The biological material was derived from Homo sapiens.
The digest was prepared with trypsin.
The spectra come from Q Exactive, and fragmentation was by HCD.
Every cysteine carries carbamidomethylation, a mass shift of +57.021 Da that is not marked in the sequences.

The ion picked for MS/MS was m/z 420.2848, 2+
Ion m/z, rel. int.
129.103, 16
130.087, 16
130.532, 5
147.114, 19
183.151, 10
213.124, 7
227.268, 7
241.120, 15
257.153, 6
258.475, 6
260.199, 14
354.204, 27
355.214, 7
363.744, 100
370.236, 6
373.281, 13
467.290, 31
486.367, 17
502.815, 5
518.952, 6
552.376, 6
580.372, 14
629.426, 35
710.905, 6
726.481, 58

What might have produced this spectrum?
#1 LPE[Methyl]LLLK (probable, 90%)

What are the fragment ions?
147.114 [y1], 260.199 [y2], 373.281 [y3], 486.367 [y4], 629.426 [y5], 726.481 [y6], 363.744 [y6++], 354.204 [b3], 467.290 [b4], 580.372 [b5], 129.103 [y1-H2O], 130.087 [y1-NH3], 183.151 [a2], 552.376 [a5], 213.124 [int(PE[Methyl]-CO)], 241.120 [int(PE[Methyl])], 257.153 [int(E[Methyl]L)], 370.236 [int(E[Methyl]LL)]

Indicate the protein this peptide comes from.
Acetyl-CoA carboxylase 1 (ACACA, Q13085), residues 218 to 224; number of other genes with the same peptide: 1.